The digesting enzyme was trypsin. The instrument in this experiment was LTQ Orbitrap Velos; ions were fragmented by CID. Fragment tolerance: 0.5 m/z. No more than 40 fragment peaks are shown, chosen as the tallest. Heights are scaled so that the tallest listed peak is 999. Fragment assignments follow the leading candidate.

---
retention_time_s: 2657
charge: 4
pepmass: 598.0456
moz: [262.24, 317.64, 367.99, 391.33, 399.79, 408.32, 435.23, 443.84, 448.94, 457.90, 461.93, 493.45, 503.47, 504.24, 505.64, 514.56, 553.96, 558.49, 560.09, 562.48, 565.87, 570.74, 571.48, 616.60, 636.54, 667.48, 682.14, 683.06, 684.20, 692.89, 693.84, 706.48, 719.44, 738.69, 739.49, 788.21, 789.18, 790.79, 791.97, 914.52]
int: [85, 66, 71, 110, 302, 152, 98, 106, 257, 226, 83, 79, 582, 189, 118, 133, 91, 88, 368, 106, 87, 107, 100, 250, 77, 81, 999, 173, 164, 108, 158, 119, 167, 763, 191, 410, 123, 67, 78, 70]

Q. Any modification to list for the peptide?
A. Yes, it bears oxidation on M7.

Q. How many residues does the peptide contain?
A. 21 residues.

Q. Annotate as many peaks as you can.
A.
mz,ion
262.24,y2
391.33,y3
408.32,b7++
457.90,b8++
503.47,y9++
514.56,b9++
560.09,y10++
616.60,y11++
636.54,b11++
682.14,y12++
692.89,b12++
706.48,y6
738.69,y13++
788.21,y14++
914.52,b8

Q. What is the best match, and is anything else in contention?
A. QHSNSNM[Oxidation]VIMLIGNKSDLESR (0.98)

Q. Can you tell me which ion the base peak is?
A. The signal at m/z 682.14 corresponds to y12++, namely the last 12 residues (MLIGNKSDLESR), charge 2+.